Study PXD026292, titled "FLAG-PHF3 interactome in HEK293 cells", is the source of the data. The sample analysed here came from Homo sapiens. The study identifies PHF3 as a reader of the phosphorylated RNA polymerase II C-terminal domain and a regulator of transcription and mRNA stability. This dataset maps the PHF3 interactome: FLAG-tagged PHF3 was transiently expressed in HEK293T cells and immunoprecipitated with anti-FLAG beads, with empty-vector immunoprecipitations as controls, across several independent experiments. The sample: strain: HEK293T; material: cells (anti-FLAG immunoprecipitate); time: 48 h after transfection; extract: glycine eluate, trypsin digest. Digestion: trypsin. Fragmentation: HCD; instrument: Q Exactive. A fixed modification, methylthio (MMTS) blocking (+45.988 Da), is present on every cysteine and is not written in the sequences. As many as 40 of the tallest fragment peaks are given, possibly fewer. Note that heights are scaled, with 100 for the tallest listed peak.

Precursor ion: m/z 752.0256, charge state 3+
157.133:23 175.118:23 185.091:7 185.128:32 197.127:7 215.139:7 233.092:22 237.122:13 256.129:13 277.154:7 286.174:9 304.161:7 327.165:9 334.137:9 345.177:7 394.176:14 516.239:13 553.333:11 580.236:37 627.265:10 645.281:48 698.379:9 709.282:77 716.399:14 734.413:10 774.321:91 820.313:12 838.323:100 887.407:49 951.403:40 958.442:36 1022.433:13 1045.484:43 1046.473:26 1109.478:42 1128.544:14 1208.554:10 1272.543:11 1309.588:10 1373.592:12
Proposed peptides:
1. LATTALYFTYSALEEEM(ox)ER (near certain)
Modifications: oxidation on M17; Molecular formula: C100H152N22O35S; Precursor error: +1.7 ppm; Bonds covered: 13 of 18; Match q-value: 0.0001; Source protein: Heme oxygenase 2 (HMOX2, P30519); Organism: Homo sapiens; Order not shown by the fragments: L1-A2, T4-Y7, E16-M17
Marked peaks: 175.118 y1, 304.161 y2, 580.236 y4, 709.282 y5, 838.323 y6, 951.403 y7, 1022.433 y8, 1109.478 y9, 1272.543 y10, 1373.592 y11, 185.128 b2, 286.174 b3, 734.413 b7, 516.239 y4-CH4SO, 645.281 y5-CH4SO, 774.321 y6-CH4SO, 820.313 y6-H2O, 887.407 y7-CH4SO, 958.442 y8-CH4SO, 1309.588 y11-CH4SO, 553.333 b6-H2O, 716.399 b7-H2O, 157.133 a2, 277.154 int(LY), 345.177 int(ATTA)